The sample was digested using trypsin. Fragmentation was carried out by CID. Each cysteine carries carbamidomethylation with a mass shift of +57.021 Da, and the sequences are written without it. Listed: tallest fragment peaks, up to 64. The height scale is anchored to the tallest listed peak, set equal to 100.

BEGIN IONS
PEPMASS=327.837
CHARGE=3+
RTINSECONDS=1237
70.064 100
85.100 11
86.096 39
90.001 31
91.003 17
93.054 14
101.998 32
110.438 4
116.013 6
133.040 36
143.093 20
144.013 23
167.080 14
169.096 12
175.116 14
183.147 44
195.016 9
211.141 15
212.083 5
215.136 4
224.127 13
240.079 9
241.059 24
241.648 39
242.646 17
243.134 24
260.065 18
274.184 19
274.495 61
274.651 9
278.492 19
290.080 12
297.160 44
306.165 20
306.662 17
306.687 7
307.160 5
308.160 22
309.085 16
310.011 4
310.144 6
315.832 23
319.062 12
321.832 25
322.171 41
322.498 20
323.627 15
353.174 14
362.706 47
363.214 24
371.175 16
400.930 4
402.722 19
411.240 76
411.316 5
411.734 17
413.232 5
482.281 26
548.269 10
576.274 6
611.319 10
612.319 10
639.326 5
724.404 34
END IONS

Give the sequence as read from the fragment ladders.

Converting the precursor at m/z 327.837 (3+) to neutral mass gives 980.489 Da.

The y-ion series, read from the C-terminus, with a start of 19.018 (water plus a proton):
y1 175.116: +156.098 = R
y2 274.184: +99.068 = V
y3 411.240: +137.056 = H
y4 482.281: +71.041 = A
y5 611.319: +129.038 = E
y6 724.404: +113.085 = L/I
End of the y ladder to MH+: 257.09 = possibly C(+57.02) + P, or E + Q

Reading, N- to C-terminus: (257.09 Da)LEAHVR (unresolved stretches are given as masses). Each L may be isoleucine.

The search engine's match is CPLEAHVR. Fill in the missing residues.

The gap of 257.09 is C(cam)P, calculated 257.083.
Peptide mass: 980.486 Da (calculated).

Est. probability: 99%
Fragment assignments: imm P 70.064 | imm L/I 86.096 | a_1 133.040 | y_1 175.116 | internal PL-CO 183.147 | internal PL 211.141 | internal LE-CO 215.136 | b_2-H2O 240.079 | y_4(2+) 241.648 | internal LE 243.134 | y_2 274.184 | y_5-H2O(2+) 297.160 | y_5(2+) 306.165 | precursor-H2O(3+) 321.832 | y_6(2+) 362.706 | b_3 371.175 | y_7-NH3(2+) 402.722 | y_3 411.240 | y_4 482.281 | y_5 611.319 | y_6 724.404